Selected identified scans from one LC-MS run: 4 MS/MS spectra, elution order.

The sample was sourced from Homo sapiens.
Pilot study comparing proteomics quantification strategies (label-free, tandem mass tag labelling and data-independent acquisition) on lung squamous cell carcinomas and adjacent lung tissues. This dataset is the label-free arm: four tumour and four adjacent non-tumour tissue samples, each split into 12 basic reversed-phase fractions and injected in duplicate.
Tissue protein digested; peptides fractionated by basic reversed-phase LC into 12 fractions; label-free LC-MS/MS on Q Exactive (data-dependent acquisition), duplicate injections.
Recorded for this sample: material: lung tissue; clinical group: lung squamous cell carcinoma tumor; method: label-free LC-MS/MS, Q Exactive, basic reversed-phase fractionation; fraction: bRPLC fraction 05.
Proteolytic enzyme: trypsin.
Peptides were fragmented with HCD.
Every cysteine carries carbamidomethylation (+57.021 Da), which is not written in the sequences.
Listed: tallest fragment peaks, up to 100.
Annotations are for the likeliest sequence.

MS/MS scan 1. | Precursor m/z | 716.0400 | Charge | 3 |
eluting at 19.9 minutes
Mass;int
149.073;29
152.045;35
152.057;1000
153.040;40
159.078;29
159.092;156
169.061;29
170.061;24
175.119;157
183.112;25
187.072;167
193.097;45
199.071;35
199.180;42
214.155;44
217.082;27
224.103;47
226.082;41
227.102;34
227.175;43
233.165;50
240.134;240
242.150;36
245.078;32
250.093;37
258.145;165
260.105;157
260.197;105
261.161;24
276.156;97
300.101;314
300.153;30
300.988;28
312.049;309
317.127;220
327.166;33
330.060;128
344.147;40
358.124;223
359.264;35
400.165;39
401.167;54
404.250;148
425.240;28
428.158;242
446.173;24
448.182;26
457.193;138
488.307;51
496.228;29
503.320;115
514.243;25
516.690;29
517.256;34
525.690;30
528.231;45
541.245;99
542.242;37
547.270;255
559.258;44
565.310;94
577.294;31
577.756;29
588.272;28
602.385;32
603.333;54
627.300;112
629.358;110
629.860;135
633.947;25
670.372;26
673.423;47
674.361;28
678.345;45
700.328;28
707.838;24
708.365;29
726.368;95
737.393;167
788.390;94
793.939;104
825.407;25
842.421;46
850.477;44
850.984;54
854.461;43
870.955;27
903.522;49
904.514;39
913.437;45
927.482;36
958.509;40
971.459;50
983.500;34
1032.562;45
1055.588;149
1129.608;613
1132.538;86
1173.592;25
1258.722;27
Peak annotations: 276.156 y2; 404.250 y3; 503.320 y4; 602.385 y5; 673.423 y6; 903.522 y8; 1032.562 y9; 1129.608 y10; 565.310 y10(2+); 629.358 y11(2+); 737.393 y13(2+); 793.939 y14(2+); 850.477 y15(2+); 187.072 b2; 446.173 b4; 559.258 b5; 258.145 y2-H2O; 169.061 b2-H2O; 300.101 b3-H2O; 428.158 b4-H2O; 541.245 b5-H2O; 159.078 a2; 300.153 EAV internal; 317.127 GMQ internal; 457.193 PETE internal; 528.231 PETEA internal; 627.300 PETEAV internal; 629.860 y11(2+) M+1; 850.984 y15(2+) M+1
Match: EGMQLISEKPETEAVVKEK selected as M+1
Confidence in the match: probable, 90%
PTMs: none; Molecular formula: C92H157N23O33S; Organism: Homo sapiens

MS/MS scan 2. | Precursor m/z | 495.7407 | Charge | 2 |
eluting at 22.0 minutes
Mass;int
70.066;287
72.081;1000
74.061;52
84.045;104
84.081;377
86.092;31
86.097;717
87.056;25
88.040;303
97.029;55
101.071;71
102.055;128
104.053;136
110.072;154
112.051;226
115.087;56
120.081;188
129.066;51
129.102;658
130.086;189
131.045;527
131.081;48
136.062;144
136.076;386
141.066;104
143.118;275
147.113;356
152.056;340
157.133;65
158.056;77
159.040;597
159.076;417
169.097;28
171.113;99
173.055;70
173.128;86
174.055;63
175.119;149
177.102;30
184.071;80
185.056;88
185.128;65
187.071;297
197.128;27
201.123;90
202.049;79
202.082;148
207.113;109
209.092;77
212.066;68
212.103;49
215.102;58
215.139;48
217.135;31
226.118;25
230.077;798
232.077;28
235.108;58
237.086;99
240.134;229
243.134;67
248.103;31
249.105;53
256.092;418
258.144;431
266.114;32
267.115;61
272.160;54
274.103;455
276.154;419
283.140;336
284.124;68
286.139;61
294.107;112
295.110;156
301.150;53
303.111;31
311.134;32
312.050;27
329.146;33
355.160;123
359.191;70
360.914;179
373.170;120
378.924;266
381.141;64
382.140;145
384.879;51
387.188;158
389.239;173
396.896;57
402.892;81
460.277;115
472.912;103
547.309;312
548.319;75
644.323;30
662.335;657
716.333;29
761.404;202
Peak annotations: 147.113 y1; 276.154 y2; 389.239 y3; 460.277 y4; 547.309 y5; 662.335 y6; 761.404 y7; 159.040 b1; 230.077 b2; 329.146 b3; 129.102 y1-H2O; 130.086 y1-NH3; 258.144 y2-H2O; 644.323 y6-H2O; 212.066 b2-H2O; 311.134 b3-H2O; 131.045 a1; 202.082 a2; 301.150 a3; 256.092 DSA-H2O internal; 272.160 SAI internal; 274.103 DSA internal; 286.139 AVD internal; 373.170 AVDS internal; 387.188 DSAI internal; 72.081 V immonium; 84.045 E-H2O immonium; 84.081 K-NH3 immonium; 86.097 L/I immonium; 88.040 D immonium; 102.055 E immonium
Match: [Carbamyl]-DAVDSAIEK
Confidence in the match: confident, 99%
PTMs: carbamylation on the N-terminus; Molecular formula: C40H67N11O18; Organism: Homo sapiens

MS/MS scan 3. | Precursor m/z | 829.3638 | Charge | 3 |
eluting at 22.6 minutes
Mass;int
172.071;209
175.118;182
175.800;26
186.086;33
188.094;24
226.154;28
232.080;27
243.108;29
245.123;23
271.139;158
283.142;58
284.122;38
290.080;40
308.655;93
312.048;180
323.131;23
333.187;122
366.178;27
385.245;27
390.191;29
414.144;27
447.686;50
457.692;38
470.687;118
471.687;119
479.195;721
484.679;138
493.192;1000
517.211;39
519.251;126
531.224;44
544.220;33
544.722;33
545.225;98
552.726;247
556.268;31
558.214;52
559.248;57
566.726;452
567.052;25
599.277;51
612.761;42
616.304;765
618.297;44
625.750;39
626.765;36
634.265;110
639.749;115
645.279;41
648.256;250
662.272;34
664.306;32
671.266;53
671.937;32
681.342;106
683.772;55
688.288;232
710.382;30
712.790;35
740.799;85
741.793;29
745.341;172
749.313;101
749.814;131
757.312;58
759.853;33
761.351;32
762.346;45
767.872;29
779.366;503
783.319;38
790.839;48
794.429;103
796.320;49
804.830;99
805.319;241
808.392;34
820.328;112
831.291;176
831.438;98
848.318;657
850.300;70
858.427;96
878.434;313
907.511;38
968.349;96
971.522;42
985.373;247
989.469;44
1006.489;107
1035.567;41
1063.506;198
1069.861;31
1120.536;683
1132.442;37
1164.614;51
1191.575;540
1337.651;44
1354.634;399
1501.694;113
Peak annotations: 175.118 y1; 333.187 y3; 519.251 y5; 616.304 y6; 308.655 y6(2+); 779.366 y7; 390.191 y7(2+); 878.434 y8; 1006.489 y9; 1063.506 y10; 1120.536 y11; 1191.575 y12; 1354.634 y13; 1501.694 y14; 559.248 b4; 688.288 b5; 848.318 b6; 985.373 b7; 493.192 b7(2+); 1132.442 b8; 566.726 b8(2+); 648.256 b9(2+); 683.772 b10(2+); 740.799 b12(2+); 804.830 b13(2+); 245.123 y2-NH3; 599.277 y6-NH3; 761.351 y7-H2O; 762.346 y7-NH3; 989.469 y9-NH3; 671.266 b5-NH3; 831.291 b6-NH3; 968.349 b7-NH3; 484.679 b7-NH3(2+); 558.214 b8-NH3(2+); 639.749 b9-NH3(2+); 796.320 b13-NH3(2+); 820.328 a6; 186.086 GQ internal; 243.108 GGQ internal; 284.122 PGE internal; 290.080 EC internal
Match: [Carbamyl]-TREEECHFYAGGQVYPGEASR
Confidence in the match: confident, 99%
PTMs: carbamylation on the N-terminus; Molecular formula: C105H152N32O37S; Organism: Homo sapiens

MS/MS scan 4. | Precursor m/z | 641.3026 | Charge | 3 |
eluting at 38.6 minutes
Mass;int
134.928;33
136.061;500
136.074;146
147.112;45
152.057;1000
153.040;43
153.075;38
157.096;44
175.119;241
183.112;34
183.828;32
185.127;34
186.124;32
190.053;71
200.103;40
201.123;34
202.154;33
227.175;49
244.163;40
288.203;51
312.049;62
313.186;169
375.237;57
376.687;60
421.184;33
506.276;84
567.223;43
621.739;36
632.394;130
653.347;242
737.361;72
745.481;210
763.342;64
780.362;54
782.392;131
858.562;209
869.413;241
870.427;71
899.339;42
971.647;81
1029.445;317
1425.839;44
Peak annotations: 175.119 y1; 288.203 y2; 375.237 y3; 506.276 y4; 653.347 y5; 782.392 y6; 869.413 y7; 1029.445 y8; 780.362 b7; 421.184 b3-NH3; 763.342 b7-NH3; 153.075 a1
Match: [Carbamyl]-HKEDAGVICSEFMSLR
Confidence in the match: confident, 99%
PTMs: carbamylation on the N-terminus; Molecular formula: C80H128N24O27S2; Organism: Homo sapiens